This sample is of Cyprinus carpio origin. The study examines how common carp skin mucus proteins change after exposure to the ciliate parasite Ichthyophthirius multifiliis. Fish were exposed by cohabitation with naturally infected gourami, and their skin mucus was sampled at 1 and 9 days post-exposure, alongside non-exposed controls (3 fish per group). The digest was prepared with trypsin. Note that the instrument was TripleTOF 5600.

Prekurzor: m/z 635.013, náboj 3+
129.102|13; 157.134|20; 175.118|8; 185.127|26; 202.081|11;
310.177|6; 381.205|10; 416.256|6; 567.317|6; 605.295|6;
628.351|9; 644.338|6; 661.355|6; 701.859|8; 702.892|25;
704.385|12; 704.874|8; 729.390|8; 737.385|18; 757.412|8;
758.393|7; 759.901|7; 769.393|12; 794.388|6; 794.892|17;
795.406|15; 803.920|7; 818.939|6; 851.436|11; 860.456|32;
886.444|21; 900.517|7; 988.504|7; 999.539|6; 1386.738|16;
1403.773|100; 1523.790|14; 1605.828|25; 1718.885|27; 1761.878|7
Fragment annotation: 175.118 is y1+; 416.256 is y3+; 900.517 is y7+; 1403.773 is y11+; 759.901 is y12++; 1605.828 is y13+; 1718.885 is y14+; 185.127 is b2+; 1386.738 is y11-NH3+; 794.892 is y13-NH3++; 851.436 is y14-NH3++; 157.134 is a2+
Sequences that fit:
1. ALLSDPSYRELLEQLR (prob. 90%)
Formula: C84H139N23O27
Intensity explained: 47%
Measured neutral mass: 1902.017 Da
Order not shown by the fragments: A1-L2, P6-R9, E10-E13, Q14-L15